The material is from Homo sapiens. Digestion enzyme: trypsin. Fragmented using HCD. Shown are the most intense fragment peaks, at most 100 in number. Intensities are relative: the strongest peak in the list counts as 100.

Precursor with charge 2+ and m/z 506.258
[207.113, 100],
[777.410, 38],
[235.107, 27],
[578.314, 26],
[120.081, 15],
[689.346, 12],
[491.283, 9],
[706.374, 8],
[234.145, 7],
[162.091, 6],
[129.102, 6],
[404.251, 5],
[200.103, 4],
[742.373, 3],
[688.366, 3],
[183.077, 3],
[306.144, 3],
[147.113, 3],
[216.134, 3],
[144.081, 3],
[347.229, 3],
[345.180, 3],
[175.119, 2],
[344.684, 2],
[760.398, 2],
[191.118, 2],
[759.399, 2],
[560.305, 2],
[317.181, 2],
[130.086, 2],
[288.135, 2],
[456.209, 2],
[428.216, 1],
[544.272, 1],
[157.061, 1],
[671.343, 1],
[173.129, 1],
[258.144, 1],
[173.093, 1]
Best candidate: SFAQSSGLSK
Posterior probability: 0.99
Also possible: none found
Protein: Zinc finger protein with KRAB and SCAN domains 3 (ZKSCAN3, Q9BRR0)
Location: 322-331
Organism: Homo sapiens
Order taken from the database: S1-F2
Marked peaks:
147.113	y1
234.145	y2
347.229	y3
404.251	y4
491.283	y5
578.314	y6
706.374	y7
777.410	y8
235.107	b2
306.144	b3
129.102	y1-H2O
130.086	y1-NH3
216.134	y2-H2O
560.305	y6-H2O
688.366	y7-H2O
689.346	y7-NH3
344.684	y7-H2O++
345.180	y7-NH3++
759.399	y8-H2O
288.135	b3-H2O
207.113	a2
200.103	int AQ
258.144	int SGL
120.081	immonium F